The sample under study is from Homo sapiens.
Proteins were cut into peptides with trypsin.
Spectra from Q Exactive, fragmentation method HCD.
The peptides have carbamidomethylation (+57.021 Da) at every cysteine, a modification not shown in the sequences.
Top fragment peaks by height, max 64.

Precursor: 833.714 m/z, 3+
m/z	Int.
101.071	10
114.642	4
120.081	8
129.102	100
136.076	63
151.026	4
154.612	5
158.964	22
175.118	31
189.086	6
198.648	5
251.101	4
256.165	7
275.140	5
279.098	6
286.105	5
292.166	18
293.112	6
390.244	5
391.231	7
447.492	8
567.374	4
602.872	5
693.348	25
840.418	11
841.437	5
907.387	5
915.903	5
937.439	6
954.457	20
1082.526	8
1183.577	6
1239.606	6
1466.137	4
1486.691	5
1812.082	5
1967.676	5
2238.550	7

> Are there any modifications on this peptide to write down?
No modification to report.

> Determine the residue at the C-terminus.
Arginine (R)

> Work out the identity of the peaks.
136.076 [Imm-Y]; 175.118 [y1]; 693.348 [y6]; 954.457 [y8]; 292.166 [b2]; 840.418 [y7]; 101.071 [Imm-Q]; 1082.526 [y9]; 120.081 [Imm-F]; 391.231 [b3]; 279.098 [internal DY]; 189.086 [internal ST]; 293.112 [internal YE]; 1183.577 [y10]; 937.439 [y8-NH3]; 907.387 [y16-NH3^2+]; 390.244 [y3]; 915.903 [y16^2+]; 1486.691 [y13]; 275.140 [b2-NH3]; 251.101 [internal DY-CO]

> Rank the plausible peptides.
YKVDYESQSTDTQNFSSESKR (0.99)

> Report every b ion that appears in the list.
b2 and b3.

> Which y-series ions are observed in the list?
y1, y3, y6, y7, y8, y9, y10, y13 and y16.

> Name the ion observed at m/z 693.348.
m/z 693.348 is assigned as y6, that is, the last 6 residues (SSESKR), charge 1+.